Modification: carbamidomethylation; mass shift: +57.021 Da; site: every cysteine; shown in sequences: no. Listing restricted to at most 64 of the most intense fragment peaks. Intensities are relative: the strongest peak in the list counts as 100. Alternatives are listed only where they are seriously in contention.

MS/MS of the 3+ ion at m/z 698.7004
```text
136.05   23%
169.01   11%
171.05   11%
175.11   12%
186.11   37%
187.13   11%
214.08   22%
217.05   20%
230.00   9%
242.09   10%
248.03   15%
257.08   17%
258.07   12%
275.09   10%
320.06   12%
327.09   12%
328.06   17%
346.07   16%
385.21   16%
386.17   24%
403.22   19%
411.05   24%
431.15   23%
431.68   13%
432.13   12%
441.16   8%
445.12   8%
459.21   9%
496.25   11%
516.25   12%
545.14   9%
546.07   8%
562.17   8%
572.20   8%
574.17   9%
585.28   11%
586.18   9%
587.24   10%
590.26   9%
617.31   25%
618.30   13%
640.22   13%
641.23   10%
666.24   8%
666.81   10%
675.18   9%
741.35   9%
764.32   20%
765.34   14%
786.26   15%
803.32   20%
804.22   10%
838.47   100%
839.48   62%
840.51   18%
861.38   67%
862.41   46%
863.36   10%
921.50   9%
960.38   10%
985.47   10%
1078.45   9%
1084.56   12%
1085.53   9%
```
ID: NVIQQGYLTSEPFTIQQK
Reliability: 99%
Also possible: none in contention
Mods: none
Theoretical neutral mass: 2093.0793 Da
Precursor mass error: +0.0 ppm
Intensity explained: 42%
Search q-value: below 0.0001
Source protein: Putative secreted protein (Tery_0706, Q118D4)
Protein positions: 188-205
Taxon: Trichodesmium erythraeum
Neutral mass: 2093.079 Da
Order not fixed by the main ion series: N1-V2, Q4-G6, T9-E11, Q17-K18
Fragment annotation:
mz,ion
275.09,y2
403.22,y3
516.25,y4
617.31,y5
764.32,y6
861.38,y7
431.15,y7++
590.26,y10++
214.08,b2
327.09,b3
640.22,b6
803.32,b7
666.24,b12++
257.08,y2-H2O
386.17,y3-NH3
786.26,b7-NH3
186.11,a2
136.05,immonium Y
618.30,y5 M+1
804.22,b7 M+1
862.41,y7 M+1

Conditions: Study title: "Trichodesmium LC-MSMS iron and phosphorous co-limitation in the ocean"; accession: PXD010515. The sample material stems from Trichodesmium erythraeum IMS101. Sample conditions: strain: IMS101. Cleavage enzyme: trypsin. MS instrument: Orbitrap Fusion. Fragment masses are of low resolution, good to about 0.5 m/z.